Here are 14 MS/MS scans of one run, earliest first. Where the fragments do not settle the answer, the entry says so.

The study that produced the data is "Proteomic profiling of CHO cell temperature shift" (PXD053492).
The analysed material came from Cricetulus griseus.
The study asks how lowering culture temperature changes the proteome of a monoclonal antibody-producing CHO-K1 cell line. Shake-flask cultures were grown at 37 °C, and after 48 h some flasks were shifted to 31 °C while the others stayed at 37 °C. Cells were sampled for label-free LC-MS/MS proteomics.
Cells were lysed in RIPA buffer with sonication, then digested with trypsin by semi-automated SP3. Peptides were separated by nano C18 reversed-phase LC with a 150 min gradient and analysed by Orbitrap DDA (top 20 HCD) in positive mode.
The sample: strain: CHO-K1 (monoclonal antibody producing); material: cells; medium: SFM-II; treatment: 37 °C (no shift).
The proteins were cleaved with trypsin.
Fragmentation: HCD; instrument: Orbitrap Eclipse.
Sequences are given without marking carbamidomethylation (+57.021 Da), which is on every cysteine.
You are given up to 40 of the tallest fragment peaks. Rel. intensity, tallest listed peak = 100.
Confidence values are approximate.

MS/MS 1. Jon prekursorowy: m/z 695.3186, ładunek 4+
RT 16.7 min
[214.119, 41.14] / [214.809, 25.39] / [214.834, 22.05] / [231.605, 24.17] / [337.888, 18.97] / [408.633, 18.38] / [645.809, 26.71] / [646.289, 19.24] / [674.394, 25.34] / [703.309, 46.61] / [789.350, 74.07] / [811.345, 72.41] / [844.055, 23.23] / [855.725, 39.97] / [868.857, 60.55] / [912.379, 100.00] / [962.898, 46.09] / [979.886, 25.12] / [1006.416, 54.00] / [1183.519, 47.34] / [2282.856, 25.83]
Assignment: NVAKPGVTSTSDSEDEDDQEGGEKKR [90%]
Precursor error: -4.8 ppm
Share of listed intensity explained: 76%
Protein: PC4 and SFRS1-interacting protein (Psip1, A0A061IJB5)
Labelled peaks: 912.379 -> y16++; 789.350 -> y22+++; 811.345 -> y14++; 868.857 -> y15++; 1006.416 -> y18++; 1183.519 -> y22++; 703.309 -> y12++; 962.898 -> y17++; 214.119 -> b2; 855.725 -> y24+++; 645.809 -> y11++; 674.394 -> y6

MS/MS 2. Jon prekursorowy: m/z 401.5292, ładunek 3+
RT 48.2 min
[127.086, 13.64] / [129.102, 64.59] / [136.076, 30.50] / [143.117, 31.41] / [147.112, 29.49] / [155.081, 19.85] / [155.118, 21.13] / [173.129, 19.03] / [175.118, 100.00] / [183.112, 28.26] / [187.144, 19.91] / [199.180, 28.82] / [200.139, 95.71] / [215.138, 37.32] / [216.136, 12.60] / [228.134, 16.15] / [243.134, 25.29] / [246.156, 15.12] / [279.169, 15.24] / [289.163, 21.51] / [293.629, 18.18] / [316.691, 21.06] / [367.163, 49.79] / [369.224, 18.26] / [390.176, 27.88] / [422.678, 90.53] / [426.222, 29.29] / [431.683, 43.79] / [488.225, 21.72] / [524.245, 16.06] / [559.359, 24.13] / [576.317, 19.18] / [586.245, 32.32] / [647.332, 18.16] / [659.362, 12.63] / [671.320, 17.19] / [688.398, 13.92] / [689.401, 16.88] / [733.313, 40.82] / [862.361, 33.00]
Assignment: NLIEFCHNR [99%]
Precursor error: -0.4 ppm
Share of listed intensity explained: 54%
Labelled peaks: 175.118 -> y1; 200.139 -> a2; 422.678 -> y6-H2O++; 367.163 -> y5++; 431.683 -> y6++; 733.313 -> y5; 215.138 -> int(IE-CO); 862.361 -> y6; 586.245 -> y4; 426.222 -> y3; 243.134 -> int(IE); 488.225 -> y7++; 289.163 -> y2; 293.629 -> y4++; 228.134 -> b2

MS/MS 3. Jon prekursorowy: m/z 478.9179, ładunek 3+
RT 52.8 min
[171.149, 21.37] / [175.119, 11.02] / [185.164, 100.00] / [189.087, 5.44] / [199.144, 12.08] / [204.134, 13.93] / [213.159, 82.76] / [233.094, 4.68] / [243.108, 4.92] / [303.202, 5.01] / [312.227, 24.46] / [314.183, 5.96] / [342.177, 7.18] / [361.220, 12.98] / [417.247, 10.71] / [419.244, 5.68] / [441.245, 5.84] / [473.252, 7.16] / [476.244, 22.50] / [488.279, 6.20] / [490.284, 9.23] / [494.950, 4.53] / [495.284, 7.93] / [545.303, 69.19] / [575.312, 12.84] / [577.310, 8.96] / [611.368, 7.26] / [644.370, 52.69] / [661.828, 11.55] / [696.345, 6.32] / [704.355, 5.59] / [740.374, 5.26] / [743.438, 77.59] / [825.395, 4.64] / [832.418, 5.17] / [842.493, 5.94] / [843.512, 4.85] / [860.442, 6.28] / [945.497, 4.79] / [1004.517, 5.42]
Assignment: TSVKDLSEVDSVR [99%]
Precursor error: -3.0 ppm
Share of listed intensity explained: 19%
Labelled peaks: 644.370 -> b6; 476.244 -> y4; 361.220 -> y3; 575.312 -> y5; 175.119 -> y1; 860.442 -> b8; 704.355 -> y6; 189.087 -> b2
Probably co-isolated: LVVVGAGGVGK (2+, m/z 478.30): 204.134 -> y2; 213.159 -> b2; 303.202 -> y3; 312.227 -> b3; 417.247 -> y5; 488.279 -> y6; 545.303 -> y7; 743.438 -> y9

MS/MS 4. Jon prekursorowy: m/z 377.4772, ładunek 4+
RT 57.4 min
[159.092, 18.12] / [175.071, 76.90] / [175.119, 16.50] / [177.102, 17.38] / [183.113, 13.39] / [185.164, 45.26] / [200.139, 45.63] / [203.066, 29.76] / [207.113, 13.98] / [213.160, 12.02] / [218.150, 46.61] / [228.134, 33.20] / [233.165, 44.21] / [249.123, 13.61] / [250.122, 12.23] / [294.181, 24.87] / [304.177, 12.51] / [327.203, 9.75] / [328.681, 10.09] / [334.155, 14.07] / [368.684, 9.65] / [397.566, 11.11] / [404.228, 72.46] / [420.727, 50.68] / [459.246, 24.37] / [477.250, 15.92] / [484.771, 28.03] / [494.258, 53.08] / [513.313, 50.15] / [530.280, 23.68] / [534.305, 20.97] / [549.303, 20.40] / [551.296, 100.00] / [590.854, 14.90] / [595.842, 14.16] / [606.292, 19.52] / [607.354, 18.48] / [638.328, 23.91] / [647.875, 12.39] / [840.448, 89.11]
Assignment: VLNIVKPNVAHFR [99%]
Precursor error: -2.2 ppm
Share of listed intensity explained: 30%
Protein: Phosphatidate cytidylyltransferase, mitochondrial (Tamm41, G3HVG5)
Labelled peaks: 840.448 -> y7; 420.727 -> y7++; 185.164 -> a2; 484.771 -> y8++; 459.246 -> y3; 530.280 -> y4; 534.305 -> y9++; 175.119 -> y1; 590.854 -> y10++; 304.177 -> y2-H2O; 647.875 -> y11++; 213.160 -> b2; 327.203 -> b3

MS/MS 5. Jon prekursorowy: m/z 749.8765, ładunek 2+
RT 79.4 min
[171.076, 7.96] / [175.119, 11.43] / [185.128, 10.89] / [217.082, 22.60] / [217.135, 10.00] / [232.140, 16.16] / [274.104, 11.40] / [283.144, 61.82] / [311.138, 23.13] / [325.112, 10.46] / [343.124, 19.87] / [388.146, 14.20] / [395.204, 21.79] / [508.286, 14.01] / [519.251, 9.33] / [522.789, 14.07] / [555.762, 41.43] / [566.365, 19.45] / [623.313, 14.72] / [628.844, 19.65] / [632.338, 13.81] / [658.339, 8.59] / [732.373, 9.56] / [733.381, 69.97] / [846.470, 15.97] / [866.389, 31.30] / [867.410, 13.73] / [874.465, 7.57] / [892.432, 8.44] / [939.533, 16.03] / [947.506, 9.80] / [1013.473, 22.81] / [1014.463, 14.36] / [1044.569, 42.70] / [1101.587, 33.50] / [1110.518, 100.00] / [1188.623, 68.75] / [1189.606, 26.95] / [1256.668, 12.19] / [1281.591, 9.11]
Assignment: YFSGPTITLENTR [99%]
Precursor error: -5.3 ppm
Share of listed intensity explained: 43%
Protein: Ubiquitin conjugation factor E4 (Ube4b, A0A9J7GMX7)
Labelled peaks: 733.381 -> y6; 1188.623 -> y11; 283.144 -> a2; 1044.569 -> y9; 1101.587 -> y10; 311.138 -> b2; 846.470 -> y7; 522.789 -> y9++; 632.338 -> y5; 867.410 -> b8; 175.119 -> y1; 947.506 -> y8; 519.251 -> y4

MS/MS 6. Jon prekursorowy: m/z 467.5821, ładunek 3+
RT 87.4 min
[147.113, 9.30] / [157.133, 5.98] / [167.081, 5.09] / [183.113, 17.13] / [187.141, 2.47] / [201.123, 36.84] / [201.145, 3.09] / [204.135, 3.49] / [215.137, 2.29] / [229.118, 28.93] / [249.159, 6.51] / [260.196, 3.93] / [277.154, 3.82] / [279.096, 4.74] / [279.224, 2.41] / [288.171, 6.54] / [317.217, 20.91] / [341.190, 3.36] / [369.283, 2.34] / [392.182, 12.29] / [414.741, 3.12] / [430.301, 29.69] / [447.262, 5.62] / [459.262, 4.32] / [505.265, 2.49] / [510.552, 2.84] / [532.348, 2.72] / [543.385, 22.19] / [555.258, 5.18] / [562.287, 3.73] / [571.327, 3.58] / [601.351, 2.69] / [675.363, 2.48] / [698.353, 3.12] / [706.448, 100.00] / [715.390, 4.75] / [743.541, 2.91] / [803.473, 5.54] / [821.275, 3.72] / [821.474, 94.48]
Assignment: QMLEALNFLHGK [90%]
Precursor error: -2.7 ppm
Share of listed intensity explained: 8%
Labelled peaks: 147.113 -> y1; 555.258 -> b5-H2O; 715.390 -> y6; 571.327 -> y10++; 204.135 -> y2; 341.190 -> y3; 414.741 -> y7++; 698.353 -> y6-NH3; 601.351 -> y5
Probably co-isolated: LDYILGLK (2+, m/z 467.78): 229.118 -> b2; 260.196 -> y2; 317.217 -> y3; 392.182 -> b3; 430.301 -> y4; 505.265 -> b4; 543.385 -> y5; 706.448 -> y6; 821.474 -> y7

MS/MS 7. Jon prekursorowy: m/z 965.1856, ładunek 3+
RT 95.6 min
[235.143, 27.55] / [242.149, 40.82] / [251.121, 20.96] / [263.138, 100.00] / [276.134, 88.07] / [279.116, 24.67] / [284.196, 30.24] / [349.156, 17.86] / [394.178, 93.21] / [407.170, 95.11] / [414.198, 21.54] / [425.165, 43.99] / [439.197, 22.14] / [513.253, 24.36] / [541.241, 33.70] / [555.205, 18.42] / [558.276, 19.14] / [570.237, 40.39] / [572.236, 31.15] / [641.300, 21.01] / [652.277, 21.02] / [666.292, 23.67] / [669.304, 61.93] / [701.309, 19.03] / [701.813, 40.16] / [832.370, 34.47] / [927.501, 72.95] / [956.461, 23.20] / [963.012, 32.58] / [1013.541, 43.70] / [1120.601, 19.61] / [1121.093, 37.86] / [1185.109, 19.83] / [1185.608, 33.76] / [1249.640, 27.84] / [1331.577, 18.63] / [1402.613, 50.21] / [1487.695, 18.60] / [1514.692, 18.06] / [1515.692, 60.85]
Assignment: LGLIQEDVTAPSSLPIQDRPESSTVLK [60%]
Labelled peaks: 927.501 -> y17++; 1013.541 -> y19++; 1185.608 -> y22++ isotope; 963.012 -> y18++; 284.196 -> b3; 1185.109 -> y22++; 1120.601 -> y21++

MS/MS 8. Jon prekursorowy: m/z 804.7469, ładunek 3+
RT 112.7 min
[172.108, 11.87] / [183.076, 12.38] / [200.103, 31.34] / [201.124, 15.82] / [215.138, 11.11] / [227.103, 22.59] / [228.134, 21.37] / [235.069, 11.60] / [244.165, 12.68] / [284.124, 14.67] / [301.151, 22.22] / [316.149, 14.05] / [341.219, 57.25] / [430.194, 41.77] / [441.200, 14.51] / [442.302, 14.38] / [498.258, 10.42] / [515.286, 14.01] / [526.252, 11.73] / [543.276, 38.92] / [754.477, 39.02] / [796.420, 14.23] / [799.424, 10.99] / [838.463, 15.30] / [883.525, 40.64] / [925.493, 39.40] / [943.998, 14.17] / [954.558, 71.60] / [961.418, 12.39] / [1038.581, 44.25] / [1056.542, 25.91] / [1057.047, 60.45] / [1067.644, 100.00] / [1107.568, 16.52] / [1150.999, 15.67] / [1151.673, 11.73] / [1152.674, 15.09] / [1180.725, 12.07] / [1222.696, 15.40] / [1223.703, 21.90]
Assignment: QATPEVDSSFQAILSSYEALKK [90%]
Precursor error: -1.3 ppm
Share of listed intensity explained: 37%
Protein: HAUS augmin-like complex subunit 6 isoform X2 (Haus6, A0A9J7JEU7)
Labelled peaks: 1057.047 -> y19++ isotope; 1038.581 -> y9; 925.493 -> y8; 200.103 -> b2; 1056.542 -> y19++; 301.151 -> b3; 1223.703 -> y11 isotope; 1222.696 -> y11; 838.463 -> y7; 1152.674 -> y10 isotope; 284.124 -> b3-NH3; 441.200 -> int(PEVD); 442.302 -> y4-NH3; 183.076 -> b2-NH3; 172.108 -> a2; 1151.673 -> y10

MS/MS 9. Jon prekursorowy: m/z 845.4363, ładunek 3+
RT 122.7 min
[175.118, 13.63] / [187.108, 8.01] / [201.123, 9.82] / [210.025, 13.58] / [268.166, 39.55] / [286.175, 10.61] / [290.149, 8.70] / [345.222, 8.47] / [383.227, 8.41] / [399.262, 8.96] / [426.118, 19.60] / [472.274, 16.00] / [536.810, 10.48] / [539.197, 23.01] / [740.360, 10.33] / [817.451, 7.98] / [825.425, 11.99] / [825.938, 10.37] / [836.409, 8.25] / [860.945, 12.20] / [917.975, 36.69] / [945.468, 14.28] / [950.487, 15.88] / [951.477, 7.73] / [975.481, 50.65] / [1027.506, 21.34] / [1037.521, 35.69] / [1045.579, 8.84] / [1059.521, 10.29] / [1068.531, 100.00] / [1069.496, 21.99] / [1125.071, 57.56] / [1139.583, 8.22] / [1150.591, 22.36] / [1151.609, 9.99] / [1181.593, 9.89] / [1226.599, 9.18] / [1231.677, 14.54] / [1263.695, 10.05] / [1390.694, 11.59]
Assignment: ATILWDNAFSEVDRVPFVVAER [90%]
Precursor error: -3.7 ppm
Share of listed intensity explained: 52%
Labelled peaks: 1068.531 -> y18++; 1125.071 -> y19++; 975.481 -> y17++; 268.166 -> b3-H2O; 917.975 -> y16++; 175.118 -> y1; 860.945 -> y15++; 825.425 -> y14++; 286.175 -> b3; 536.810 -> y9++; 1059.521 -> y18-H2O++; 1181.593 -> y20++; 399.262 -> b4; 817.451 -> y7

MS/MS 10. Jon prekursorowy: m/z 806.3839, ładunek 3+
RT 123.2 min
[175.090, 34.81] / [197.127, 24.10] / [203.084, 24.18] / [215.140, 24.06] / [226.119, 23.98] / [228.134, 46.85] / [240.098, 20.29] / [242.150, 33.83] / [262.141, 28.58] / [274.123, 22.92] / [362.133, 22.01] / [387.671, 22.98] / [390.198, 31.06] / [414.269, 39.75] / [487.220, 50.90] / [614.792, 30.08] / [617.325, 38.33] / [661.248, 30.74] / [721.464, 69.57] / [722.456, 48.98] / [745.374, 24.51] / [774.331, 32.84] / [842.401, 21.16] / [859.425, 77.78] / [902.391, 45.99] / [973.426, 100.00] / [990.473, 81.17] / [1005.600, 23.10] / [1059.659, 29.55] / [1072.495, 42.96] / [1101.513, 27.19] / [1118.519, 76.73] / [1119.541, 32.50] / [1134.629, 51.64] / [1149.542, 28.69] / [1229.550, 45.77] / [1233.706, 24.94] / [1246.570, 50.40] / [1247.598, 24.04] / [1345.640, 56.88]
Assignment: MAAEEELQAVVQQMNQNLQDK [99%]
Precursor error: -2.6 ppm
Share of listed intensity explained: 67%
Labelled peaks: 973.426 -> b9; 990.473 -> y8; 859.425 -> y7; 1118.519 -> y9; 1345.640 -> y11; 487.220 -> y8-NH3++; 1246.570 -> y10; 228.134 -> int(VQ); 902.391 -> b8; 1229.550 -> y10-NH3; 1072.495 -> b10; 617.325 -> y5; 175.090 -> a2; 242.150 -> int(LQ); 774.331 -> b7; 390.198 -> y3; 661.248 -> b6; 614.792 -> y10-H2O++; 262.141 -> y2; 1101.513 -> y9-NH3; 745.374 -> y6; 203.084 -> b2; 274.123 -> b3; 842.401 -> y7-NH3

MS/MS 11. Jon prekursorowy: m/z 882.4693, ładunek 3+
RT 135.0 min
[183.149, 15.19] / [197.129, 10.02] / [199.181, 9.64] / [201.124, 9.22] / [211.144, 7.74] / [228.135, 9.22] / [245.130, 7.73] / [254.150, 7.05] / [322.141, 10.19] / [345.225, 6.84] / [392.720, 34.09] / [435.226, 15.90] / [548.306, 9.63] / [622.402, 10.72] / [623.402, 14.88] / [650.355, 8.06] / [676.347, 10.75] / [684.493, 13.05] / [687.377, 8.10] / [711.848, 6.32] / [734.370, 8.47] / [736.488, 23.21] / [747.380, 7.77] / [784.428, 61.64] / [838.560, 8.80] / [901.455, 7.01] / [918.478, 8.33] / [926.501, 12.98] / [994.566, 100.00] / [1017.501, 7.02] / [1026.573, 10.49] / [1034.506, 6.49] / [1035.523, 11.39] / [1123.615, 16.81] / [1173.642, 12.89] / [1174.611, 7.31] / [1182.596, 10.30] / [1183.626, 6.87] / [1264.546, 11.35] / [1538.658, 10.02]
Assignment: LASVYEAPGFFLNLEPIPGAVDAVR [90%]
Precursor error: -1.5 ppm
Share of listed intensity explained: 55%
Labelled peaks: 994.566 -> y10; 784.428 -> y8; 392.720 -> y8++; 1123.615 -> y11; 183.149 -> int(PI-CO); 1035.523 -> b10; 676.347 -> int(PGFFLN); 1182.596 -> b11; 228.135 -> int(LN); 734.370 -> b7; 687.377 -> y7; 211.144 -> int(PI); 254.150 -> b3-H2O; 1017.501 -> b10-H2O; 345.225 -> y3

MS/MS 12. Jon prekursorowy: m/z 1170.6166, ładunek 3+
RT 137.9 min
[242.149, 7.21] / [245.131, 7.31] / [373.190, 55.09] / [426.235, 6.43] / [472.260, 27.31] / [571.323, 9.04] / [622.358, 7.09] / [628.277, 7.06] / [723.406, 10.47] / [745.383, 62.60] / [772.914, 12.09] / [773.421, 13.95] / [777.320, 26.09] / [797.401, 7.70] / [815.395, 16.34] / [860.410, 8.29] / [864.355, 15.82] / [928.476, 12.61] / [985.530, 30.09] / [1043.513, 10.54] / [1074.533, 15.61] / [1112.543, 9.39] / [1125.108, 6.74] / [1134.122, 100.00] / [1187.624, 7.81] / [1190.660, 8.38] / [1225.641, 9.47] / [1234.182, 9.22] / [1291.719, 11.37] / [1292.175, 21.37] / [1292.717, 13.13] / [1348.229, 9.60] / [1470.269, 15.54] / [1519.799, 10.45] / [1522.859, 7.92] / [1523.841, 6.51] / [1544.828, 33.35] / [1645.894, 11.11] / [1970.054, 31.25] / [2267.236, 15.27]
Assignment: MIQVVDEIDSIPSLPNLTPLFITIDPERDTK [99%]
Precursor error: -2.7 ppm
Share of listed intensity explained: 79%
Labelled peaks: 1134.122 -> y20++; 745.383 -> y6; 373.190 -> b3; 1544.828 -> y13; 1970.054 -> y17; 985.530 -> y17++; 472.260 -> b4; 815.395 -> b7; 1074.533 -> y9; 1470.269 -> y26++; 2267.236 -> y20; 773.421 -> y13++ isotope; 928.476 -> b8; 772.914 -> y13++; 1645.894 -> y14; 1043.513 -> b9; 1519.799 -> y27++; 1348.229 -> y24++; 1234.182 -> y22++; 571.323 -> b5; 1190.660 -> y21++; 860.410 -> y7; 1187.624 -> y10; 245.131 -> b2; 242.149 -> int(IQ); 622.358 -> int(PSLPNL); 1125.108 -> y20-H2O++; 426.235 -> int(PNLT)

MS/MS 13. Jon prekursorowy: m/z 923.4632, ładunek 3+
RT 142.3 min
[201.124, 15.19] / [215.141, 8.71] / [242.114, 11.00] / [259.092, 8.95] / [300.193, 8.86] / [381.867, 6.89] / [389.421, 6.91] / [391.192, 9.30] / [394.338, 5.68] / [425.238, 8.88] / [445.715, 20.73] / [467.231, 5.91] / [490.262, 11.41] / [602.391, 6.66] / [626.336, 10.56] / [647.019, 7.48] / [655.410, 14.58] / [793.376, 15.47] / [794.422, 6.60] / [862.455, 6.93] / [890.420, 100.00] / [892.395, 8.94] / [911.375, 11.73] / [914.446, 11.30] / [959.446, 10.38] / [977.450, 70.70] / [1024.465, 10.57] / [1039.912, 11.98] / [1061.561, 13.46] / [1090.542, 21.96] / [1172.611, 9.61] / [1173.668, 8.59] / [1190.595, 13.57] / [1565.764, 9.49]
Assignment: VSLLEIYNEELFDLLSPSTDVSER [90%]
Precursor error: -4.5 ppm
Share of listed intensity explained: 68%
Protein: Kinesin-like protein KIF11 (LOC113839111, A0A9J7HDL4)
Labelled peaks: 890.420 -> y8; 977.450 -> y9; 1090.542 -> y10; 445.715 -> y8++; 793.376 -> y7; 201.124 -> int(SL); 655.410 -> b6; 1190.595 -> b10; 1061.561 -> b9; 490.262 -> y4; 959.446 -> y9-H2O; 1565.764 -> b13; 391.192 -> y3; 259.092 -> int(EE); 300.193 -> b3

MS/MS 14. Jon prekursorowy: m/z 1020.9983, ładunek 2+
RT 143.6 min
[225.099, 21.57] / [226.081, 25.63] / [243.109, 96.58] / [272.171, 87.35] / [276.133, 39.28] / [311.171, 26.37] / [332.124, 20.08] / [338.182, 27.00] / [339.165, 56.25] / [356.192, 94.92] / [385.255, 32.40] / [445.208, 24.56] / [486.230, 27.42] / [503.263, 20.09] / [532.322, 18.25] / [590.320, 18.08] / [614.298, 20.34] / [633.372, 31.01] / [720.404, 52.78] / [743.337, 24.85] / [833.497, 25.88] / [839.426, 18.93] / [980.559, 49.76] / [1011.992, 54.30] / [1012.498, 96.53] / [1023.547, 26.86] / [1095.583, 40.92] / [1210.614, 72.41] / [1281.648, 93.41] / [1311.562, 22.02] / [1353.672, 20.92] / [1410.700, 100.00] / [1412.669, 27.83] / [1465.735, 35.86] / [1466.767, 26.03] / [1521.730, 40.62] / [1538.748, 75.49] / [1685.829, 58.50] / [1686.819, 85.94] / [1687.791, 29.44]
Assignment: QNLFQEADDFLSTFLPR [99%]
Precursor error: -6.5 ppm
Share of listed intensity explained: 83%
Protein: Proteasome activator complex subunit 2 (Psme2, G3HDE3)
Labelled peaks: 1410.700 -> y12; 243.109 -> b2; 1012.498 -> precursor-NH3++; 356.192 -> b3; 1281.648 -> y11; 272.171 -> y2; 1686.819 -> y14 isotope; 1538.748 -> y13; 1210.614 -> y10; 1685.829 -> y14; 339.165 -> b3-NH3; 1011.992 -> precursor-H2O++; 720.404 -> y6; 980.559 -> y8; 1095.583 -> y9; 1521.730 -> y13-NH3; 276.133 -> int(FQ); 385.255 -> y3; 633.372 -> y5; 486.230 -> b4-NH3; 338.182 -> b3-H2O; 833.497 -> y7; 226.081 -> b2-NH3; 743.337 -> b6-NH3; 225.099 -> b2-H2O; 614.298 -> b5-NH3; 503.263 -> b4; 532.322 -> y4